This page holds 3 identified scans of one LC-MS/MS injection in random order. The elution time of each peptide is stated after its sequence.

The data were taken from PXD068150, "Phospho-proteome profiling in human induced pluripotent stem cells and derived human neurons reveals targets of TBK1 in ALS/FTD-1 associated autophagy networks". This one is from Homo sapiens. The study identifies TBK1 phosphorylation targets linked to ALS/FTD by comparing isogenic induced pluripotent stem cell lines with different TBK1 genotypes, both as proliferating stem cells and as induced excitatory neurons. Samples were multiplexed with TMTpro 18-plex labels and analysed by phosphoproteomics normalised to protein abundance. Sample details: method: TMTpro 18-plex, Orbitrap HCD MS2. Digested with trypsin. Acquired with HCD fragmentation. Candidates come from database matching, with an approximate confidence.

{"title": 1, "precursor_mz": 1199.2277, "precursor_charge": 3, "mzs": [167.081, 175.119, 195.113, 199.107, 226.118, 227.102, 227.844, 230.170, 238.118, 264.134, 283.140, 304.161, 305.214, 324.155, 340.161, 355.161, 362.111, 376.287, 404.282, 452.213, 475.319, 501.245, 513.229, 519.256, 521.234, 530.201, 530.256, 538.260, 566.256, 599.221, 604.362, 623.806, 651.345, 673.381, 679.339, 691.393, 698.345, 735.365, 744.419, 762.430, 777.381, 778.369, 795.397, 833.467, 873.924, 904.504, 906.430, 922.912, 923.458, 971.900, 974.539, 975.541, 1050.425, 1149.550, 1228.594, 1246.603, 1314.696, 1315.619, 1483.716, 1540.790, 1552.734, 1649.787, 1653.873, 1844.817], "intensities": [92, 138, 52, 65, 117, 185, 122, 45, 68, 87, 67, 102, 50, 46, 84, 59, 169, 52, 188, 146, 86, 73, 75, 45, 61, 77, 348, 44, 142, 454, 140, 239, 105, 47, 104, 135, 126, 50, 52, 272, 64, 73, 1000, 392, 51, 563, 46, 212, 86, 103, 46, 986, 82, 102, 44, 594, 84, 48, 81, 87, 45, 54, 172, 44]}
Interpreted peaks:
y7+: 795.397
b8+: 975.541
y11+: 1246.603
b7+: 904.504
b6+: 833.467
y4+: 530.256
b5+: 762.430
y11++: 623.806
y17-H3PO4++: 922.912
b1+: 404.282
int PE: 227.102
b15+: 1653.873
int PPS(+79.97): 362.111
int PPEQ: 452.213
int PQGGPE: 566.256
b3+: 604.362
y1+: 175.119
b4+: 691.393
y6+: 698.345
int PQ: 226.118
y17++: 971.900
y10+: 1149.550
y2+: 304.161
b14+: 1540.790
y8+: 923.458
b2+: 475.319
b12+: 1314.696
int PQGG: 340.161
y14-H3PO4+: 1483.716
int PPS(+79.97)PA: 530.201
y4-NH3+: 513.229
y7-NH3+: 778.369
int PQG: 283.140
int PE-CO: 199.107
y7-H2O+: 777.381
int PEQ: 355.161
int PP: 195.113
b5-H2O+: 744.419
a1+: 376.287
whole tag: 305.214
y12-H3PO4+: 1315.619
b4-H2O+: 673.381
int PPE: 324.155
y8-NH3+: 906.430
y11-H2O+: 1228.594
y17-H3PO4+: 1844.817
Sequence: (+304.21)-VAESAAAAPQGGPELPPS(+79.97)PAS(+79.97)PPEQPPAPEER [0.99]
Recorded at 169.5 min

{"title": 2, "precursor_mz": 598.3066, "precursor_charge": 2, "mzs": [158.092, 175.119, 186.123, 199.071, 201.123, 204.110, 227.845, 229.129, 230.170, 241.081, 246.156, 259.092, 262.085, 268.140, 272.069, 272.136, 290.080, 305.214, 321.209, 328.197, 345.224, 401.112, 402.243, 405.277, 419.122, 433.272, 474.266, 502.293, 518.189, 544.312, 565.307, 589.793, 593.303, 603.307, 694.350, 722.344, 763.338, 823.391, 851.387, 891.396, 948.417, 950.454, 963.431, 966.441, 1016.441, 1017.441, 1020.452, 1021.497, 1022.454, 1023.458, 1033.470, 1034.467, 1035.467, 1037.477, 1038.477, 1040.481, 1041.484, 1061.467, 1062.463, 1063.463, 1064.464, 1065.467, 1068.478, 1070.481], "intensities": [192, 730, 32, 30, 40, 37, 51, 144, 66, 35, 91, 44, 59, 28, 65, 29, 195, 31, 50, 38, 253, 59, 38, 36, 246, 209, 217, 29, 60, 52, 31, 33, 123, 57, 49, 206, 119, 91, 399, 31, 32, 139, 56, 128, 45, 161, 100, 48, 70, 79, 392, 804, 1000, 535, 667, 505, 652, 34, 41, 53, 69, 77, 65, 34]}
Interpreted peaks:
y1+: 175.119
b4+: 851.387
y3+: 345.224
int C(+57.02)EE: 419.122
y4+: 474.266
b1+: 433.272
b3+: 722.344
y1-NH3+: 158.092
y2-NH3+: 229.129
b5+: 950.454
b2+: 593.303
y6+: 763.338
a4+: 823.391
y2+: 246.156
int C(+57.02)EEV: 518.189
int C(+57.02)EE-H2O: 401.112
y5+: 603.307
a3+: 694.350
b6+: 1021.497
y3-NH3+: 328.197
a1+: 405.277
parent-NH3++: 589.793
whole tag: 305.214
a2+: 565.307
Sequence: (+304.21)-QC(+57.02)EEVAR [0.99]
Recorded at 70.7 min

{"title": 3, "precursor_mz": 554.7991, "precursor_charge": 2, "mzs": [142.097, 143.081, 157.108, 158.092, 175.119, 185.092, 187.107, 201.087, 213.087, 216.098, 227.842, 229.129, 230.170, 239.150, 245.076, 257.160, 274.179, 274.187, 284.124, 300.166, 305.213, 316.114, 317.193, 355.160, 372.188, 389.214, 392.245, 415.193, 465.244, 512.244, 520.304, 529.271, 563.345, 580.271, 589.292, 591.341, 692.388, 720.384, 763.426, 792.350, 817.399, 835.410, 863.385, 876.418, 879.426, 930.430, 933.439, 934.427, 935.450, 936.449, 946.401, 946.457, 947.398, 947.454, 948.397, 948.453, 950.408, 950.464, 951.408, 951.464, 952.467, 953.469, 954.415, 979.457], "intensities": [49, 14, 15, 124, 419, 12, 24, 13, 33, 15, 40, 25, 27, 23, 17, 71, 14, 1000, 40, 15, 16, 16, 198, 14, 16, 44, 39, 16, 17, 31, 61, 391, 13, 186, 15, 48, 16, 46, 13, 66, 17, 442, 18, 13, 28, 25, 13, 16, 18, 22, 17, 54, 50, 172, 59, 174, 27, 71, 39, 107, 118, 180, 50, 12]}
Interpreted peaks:
y2+: 274.187
b5+: 835.410
y1+: 175.119
y1-NH3+: 158.092
y2-NH3+: 257.160
b2+: 520.304
b3+: 591.341
b4+: 720.384
y3+: 389.214
b1+: 392.245
int ED: 245.076
b5-H2O+: 817.399
y3-NH3+: 372.188
int AED: 316.114
whole tag: 305.213
a4+: 692.388
y1-H2O+: 157.108
y5+: 589.292
a3+: 563.345
int AE: 201.087
Sequence: (+304.21)-SQAEDVR [0.99]
Likely interfering peptide: (+304.21)-C(+57.02)DPDAAR (2+), giving y3+ 317.193, y5+ 529.271, b2+ 580.271, b4+ 792.350, b5+ 863.385, b6+ 934.427
Recorded at 68.6 min